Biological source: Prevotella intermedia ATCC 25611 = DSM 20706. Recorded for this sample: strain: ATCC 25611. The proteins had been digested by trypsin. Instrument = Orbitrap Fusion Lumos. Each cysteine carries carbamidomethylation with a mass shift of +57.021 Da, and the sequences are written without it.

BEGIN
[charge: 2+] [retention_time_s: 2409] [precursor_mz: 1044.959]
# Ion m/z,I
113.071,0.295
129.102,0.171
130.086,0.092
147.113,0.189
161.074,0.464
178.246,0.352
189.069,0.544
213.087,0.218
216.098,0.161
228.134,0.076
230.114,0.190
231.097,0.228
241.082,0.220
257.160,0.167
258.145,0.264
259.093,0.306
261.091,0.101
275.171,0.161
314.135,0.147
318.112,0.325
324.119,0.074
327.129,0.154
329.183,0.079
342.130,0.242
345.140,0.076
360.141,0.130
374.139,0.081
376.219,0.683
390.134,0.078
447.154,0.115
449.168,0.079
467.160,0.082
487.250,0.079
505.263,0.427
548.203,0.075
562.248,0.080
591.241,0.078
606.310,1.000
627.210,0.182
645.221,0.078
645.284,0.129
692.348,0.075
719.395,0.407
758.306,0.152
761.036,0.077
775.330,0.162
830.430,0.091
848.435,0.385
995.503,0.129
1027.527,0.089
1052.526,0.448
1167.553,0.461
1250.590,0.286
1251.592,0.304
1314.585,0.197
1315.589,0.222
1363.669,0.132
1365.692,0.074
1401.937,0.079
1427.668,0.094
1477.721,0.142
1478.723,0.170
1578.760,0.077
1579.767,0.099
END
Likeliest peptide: GMEETNLM[Oxidation]DGFEITETQK [0.50] or GMEETNLM[Oxidation]DGFELTETQK [0.50]
Leucine and isoleucine cannot be told apart here.
Fragment ions for the first candidate: y1 (147.113), y2 (275.171), y3 (376.219), y4 (505.263), y5 (606.310), y6 (719.395), y7 (848.435), y8 (995.503), y9 (1052.526), y10 (1167.553), y11 (1314.585), y12 (1427.668), b2 (189.069), b3 (318.112), b4 (447.154), b5 (548.203), b7 (775.330), y1-18 (129.102), y1-17 (130.086), y2-18 (257.160), y2-17 (258.145), y4-18 (487.250), y7-18 (830.430), y11-64 (1250.590), y12-64 (1363.669), y13-64 (1477.721), y14-64 (1578.760), b6-17 (645.221), b7-17 (758.306), a2 (161.074), int. ET-18 (213.087), int. TN (216.098), int. NL (228.134), int. TQ (230.114), int. ET (231.097), int. EE-18 (241.082), int. EE (259.093), int. ME (261.091), int. ETN-18 (327.129), int. TNL (329.183), int. EET-18 (342.130), int. ETN (345.140), int. EET (360.141), int. MEE (390.134), int. DGFE (449.168), int. M[Oxidation]DGF (467.160), y11-64 isotope (1251.592), y11 isotope (1315.589), y13-64 isotope (1478.723), y14-64 isotope (1579.767)